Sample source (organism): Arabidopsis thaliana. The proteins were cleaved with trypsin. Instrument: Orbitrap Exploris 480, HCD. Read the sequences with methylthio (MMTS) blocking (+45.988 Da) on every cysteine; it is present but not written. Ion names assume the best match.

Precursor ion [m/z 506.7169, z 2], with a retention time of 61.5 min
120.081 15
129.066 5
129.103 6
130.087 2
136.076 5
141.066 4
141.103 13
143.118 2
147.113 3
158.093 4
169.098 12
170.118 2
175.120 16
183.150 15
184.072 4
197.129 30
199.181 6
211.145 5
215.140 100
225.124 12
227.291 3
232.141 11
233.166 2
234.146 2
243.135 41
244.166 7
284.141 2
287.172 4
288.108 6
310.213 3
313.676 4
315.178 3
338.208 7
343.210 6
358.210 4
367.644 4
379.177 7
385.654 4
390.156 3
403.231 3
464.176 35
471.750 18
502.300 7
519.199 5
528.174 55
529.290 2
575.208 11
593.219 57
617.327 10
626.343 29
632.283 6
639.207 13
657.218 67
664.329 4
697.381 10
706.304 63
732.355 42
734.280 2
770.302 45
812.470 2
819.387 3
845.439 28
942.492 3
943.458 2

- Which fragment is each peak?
  y1-NH3 = 158.093, y1 = 175.120, a2 = 215.140, b2-H2O = 225.124, y2 = 232.141, b2 = 243.135, y3-CH4SO = 315.178, b3-H2O = 338.208, y3 = 379.177, y6++ = 385.654, y4-CH4SO = 464.176, y4 = 528.174, y5-CH4SO = 593.219, y5-H2O = 639.207, y5 = 657.218, y6-CH4SO = 706.304, y6 = 770.302, y7-CH4SO = 819.387

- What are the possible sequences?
  ELLECM(ox)GR
Posterior probability: 99%

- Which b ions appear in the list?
  b2.